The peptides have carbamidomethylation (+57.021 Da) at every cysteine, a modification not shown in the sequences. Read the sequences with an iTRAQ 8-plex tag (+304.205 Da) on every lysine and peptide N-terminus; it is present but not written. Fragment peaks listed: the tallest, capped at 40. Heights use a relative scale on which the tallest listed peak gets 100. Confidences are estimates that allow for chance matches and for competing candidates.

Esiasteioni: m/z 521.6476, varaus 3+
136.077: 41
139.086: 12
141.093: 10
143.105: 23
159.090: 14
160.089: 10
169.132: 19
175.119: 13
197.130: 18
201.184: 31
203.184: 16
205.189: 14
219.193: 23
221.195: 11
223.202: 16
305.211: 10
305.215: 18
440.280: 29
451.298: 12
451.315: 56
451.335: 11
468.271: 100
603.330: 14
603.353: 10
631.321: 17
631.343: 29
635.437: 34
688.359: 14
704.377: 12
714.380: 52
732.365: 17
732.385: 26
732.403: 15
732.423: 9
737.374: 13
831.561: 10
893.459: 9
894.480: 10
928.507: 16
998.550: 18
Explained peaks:
y1+ 451.32
y3+ 635.44
y5+ 831.56
b1+ 468.27
b2+ 631.34
b3+ 732.39
b5+ 928.51
b3-H2O+ 714.38
a1+ 440.28
a2+ 603.35
Y immonium 136.08
whole tag 305.21
ID: YYTPVLAK (98%)
Modified residues: only the fixed ones
Formula: C61[13C]14H119N15[15N]2O18
Intensity explained: 50%
Cleavages seen: 5 of 7
From protein: Signal transducer and activator of transcription (STAT5A, A0ABI7Z4B9)
Residues: 768-775
Residues the ladder does not order: P4-V5, L6-A7

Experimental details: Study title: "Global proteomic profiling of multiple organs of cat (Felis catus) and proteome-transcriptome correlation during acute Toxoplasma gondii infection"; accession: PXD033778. Derived from Felis catus. The sample: time: 7 days post-infection. The digest was prepared with trypsin. Instrument | TripleTOF 5600.